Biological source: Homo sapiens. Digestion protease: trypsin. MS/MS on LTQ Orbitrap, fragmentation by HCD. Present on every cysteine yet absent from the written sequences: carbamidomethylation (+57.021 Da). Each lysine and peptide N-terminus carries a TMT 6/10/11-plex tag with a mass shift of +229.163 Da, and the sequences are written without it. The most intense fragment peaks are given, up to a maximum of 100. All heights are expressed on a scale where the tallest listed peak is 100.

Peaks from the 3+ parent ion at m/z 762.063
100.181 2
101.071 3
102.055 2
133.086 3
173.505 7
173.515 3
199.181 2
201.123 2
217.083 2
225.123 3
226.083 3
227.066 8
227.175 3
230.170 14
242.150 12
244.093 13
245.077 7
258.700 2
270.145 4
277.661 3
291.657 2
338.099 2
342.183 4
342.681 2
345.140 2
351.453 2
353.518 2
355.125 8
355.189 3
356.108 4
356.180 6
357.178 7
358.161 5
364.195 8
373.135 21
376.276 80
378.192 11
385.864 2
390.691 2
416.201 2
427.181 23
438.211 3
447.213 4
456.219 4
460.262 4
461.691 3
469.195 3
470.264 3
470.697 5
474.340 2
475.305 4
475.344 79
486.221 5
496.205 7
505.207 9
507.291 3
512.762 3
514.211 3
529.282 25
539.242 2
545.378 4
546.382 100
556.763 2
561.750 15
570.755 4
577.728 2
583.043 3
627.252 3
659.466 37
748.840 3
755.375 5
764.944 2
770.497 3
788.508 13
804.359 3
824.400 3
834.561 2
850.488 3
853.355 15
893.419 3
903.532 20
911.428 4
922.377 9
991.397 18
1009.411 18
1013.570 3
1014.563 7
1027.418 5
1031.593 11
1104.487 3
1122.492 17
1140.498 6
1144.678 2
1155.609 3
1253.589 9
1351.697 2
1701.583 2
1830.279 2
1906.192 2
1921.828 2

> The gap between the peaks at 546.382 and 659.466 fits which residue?
The distance between the peaks is 113.084, which fits the residue mass of leucine or isoleucine (L/I), 113.084.

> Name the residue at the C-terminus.
Lysine, written K.

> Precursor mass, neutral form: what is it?
Multiplying (m/z − 1.00728) by 3 gives a neutral mass of 2283.167 Da.

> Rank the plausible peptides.
ETS(ph)PESSLIQDEIAVK [near certain, 98%]

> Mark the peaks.
101.07: imm. Q, 102.06: imm. E, 199.18: int(LI-CO), 201.12: int(SL), 217.08: int(ES), 227.07: int(DE-H2O), 227.18: int(LI), 230.17: intact tag, 242.15: int(IQ), 244.09: int(QD), 245.08: int(DE), 355.13: int(QDE-H2O), 357.18: int(IQD), 358.16: int(DEI), 373.14: int(QDE), 376.28: y1, 460.26: b2, 470.26: int(LIQD), 475.34: y2, 486.22: int(IQDE), 507.29: y7-H2O++, 529.28: b3-H3PO4, 546.38: y3, 659.47: y4, 755.38: b5-H3PO4, 770.50: y5-H2O, 788.51: y5, 853.36: b5, 903.53: y6, 922.38: b6-H2O, 1009.41: b7-H2O, 1014.56: y7-NH3, 1027.42: b7, 1031.59: y7, 1122.49: b8-H2O, 1140.50: b8, 1144.68: y8, 1155.61: b9-H3PO4, 1253.59: b9

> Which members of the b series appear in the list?
b2, b5, b7, b8 and b9.

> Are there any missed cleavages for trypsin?
Zero.